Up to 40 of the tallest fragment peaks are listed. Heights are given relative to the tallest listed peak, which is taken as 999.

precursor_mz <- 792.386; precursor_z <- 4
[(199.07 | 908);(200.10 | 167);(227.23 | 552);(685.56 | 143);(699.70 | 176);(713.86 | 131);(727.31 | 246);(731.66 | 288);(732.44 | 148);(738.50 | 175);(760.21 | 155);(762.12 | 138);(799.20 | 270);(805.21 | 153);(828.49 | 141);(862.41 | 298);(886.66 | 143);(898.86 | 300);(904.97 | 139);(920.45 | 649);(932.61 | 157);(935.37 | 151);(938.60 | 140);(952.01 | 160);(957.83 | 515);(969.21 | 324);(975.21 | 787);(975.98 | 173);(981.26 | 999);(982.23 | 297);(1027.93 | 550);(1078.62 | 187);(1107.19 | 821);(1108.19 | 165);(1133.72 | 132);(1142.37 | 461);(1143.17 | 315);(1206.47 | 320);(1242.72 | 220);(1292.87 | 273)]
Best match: LLAGTQTAQAGTSQGYDHTRDEGGFWASLK
Conf.: tentative, 60%
Other possibilities: none close
Ion assignments: 199.07 (a2); 227.23 (b2); 685.56 (b7 or y18^3); 738.50 (b8-H2O or y20^3); 762.12 (y21^3 or b22-H2O^3); 828.49 (y23^3); 938.60 (b10-NH3 or y26^3); 981.26 (y28^3); 1027.93 (y18^2); 1142.37 (y21^2); 1206.47 (y22^2)

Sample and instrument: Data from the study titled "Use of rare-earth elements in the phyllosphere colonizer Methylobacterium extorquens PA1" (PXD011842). Material from Methylorubrum extorquens PA1 was analysed. Conditions of this sample: strain: PA1; material: bacterial cells; setting: in planta (Arabidopsis thaliana phyllosphere). Digested with trypsin. Instrument = Orbitrap Fusion; fragmentation = HCD. Fragment m/z values are accurate only to about 0.5.